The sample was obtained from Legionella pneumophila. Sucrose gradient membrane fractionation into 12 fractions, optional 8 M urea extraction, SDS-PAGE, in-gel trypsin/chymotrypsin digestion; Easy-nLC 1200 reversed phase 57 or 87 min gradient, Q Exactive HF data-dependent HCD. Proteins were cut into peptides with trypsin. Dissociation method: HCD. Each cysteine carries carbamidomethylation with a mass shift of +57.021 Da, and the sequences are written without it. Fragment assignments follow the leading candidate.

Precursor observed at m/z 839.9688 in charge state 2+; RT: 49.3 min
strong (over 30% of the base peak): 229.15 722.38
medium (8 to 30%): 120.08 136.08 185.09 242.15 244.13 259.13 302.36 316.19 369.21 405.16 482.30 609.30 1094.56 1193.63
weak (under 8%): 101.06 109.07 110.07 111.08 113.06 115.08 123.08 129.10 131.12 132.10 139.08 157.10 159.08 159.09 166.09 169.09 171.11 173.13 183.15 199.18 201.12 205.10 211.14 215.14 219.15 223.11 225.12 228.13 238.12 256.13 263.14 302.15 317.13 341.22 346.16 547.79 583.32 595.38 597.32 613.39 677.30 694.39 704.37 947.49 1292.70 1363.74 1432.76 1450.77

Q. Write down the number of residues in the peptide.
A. 16 residues long.

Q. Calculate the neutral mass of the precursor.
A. That works out to 1677.923 Da: (m/z − 1.00728) × 2.

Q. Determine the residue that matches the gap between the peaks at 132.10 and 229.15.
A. Subtraction gives 97.05, which matches the residue mass of proline (P) (97.05).

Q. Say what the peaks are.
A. 132.10 [y1] | 229.15 [y2] | 316.19 [y3] | 201.12 [b2] | 609.30 [b6] | 722.38 [b7] | 947.49 [b9] | 1094.56 [b10] | 547.79 [b10²⁺] | 1193.63 [b11] | 597.32 [b11²⁺] | 1292.70 [b12] | 1363.74 [b13] | 1450.77 [b14] | 211.14 [y2-H2O] | 369.21 [y4-H2O] | 704.37 [b7-H2O] | 1432.76 [b14-H2O] | 173.13 [a2] | 694.39 [a7] | 129.10 [internal GV-CO] | 157.10 [internal GV] | 159.08 [internal AS] | 171.11 [internal VA] | 185.09 [internal SP] | 238.12 [internal ASP-H2O] | 256.13 [internal ASP] | 110.07 [imm. H] | 120.08 [imm. F]

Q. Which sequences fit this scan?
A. SIDGVHIPQFVVASPL
Confidence in the match: probable

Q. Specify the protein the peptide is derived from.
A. UDP-N-acetylmuramoyl-tripeptide--D-alanyl-D-alanine ligase (murF, A0AAN5PGV8), residues 82 to 97.

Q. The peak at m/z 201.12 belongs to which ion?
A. m/z 201.12 represents b2, namely the first 2 residues (SI), charge 1+.

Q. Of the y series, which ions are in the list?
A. y1, y2 and y3.

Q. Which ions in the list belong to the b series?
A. b2, b6, b7, b9, b10, b11, b12, b13 and b14.